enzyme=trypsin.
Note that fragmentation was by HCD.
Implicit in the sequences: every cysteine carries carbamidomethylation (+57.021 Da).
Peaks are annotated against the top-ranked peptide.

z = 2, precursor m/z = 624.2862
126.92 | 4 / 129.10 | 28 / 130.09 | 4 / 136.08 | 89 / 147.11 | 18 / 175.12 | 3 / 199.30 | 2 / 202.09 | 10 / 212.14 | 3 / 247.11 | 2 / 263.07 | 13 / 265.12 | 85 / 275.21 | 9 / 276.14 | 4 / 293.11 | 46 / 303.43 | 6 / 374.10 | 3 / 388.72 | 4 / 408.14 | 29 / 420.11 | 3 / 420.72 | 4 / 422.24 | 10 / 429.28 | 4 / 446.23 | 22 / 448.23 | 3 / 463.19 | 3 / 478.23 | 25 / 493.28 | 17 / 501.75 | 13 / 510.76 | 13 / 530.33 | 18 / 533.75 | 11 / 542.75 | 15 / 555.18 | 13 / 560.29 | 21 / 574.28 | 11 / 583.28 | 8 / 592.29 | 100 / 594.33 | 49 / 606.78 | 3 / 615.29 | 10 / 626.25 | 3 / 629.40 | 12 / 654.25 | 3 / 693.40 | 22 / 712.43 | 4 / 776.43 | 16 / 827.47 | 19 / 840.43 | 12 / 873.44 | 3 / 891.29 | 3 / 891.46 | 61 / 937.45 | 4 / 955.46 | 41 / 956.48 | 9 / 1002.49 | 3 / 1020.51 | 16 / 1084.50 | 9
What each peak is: 592.29 precursor-CH4SO^2 | 136.08 imm(Y) | 265.12 a_2 | 891.46 y_8-CH4SO | 594.33 y_5 | 293.11 b_2 | 955.46 y_8 | 408.14 b_3 | 129.10 y_1-H2O | 478.23 y_8^2 | 446.23 y_8-CH4SO^2 | 693.40 y_6 | 147.11 y_1 | 530.33 y_5-CH4SO | 493.28 y_4 | 1020.51 y_9-CH4SO | 776.43 y_7-CH4SO | 542.75 y_9^2 | 510.76 y_9-CH4SO^2 | 555.18 b_4 | 263.07 int. DM[Oxidation] | 629.40 y_6-CH4SO | 840.43 y_7 | 533.75 y_9-H2O^2 | 422.24 y_3 | 615.29 precursor-H2O^2 | 1084.50 y_9 | 275.21 y_2 | 276.14 int. M[Oxidation]K | 420.72 y_7^2 | 429.28 y_4-CH4SO | 937.45 y_8-H2O | 388.72 y_7-CH4SO^2 | 130.09 y_1-NH3 | 654.25 b_5 | 463.19 int. DM[Oxidation]VT | 626.25 a_5 | 247.11 int. M[Oxidation]V
ID: YEDM[Oxidation]VTAM[Oxidation]KK
P(correct): 0.99
Molecular formula: C52H86N12O19S2
Monoisotopic mass: 1246.5574 Da
Share of listed intensity explained: 86%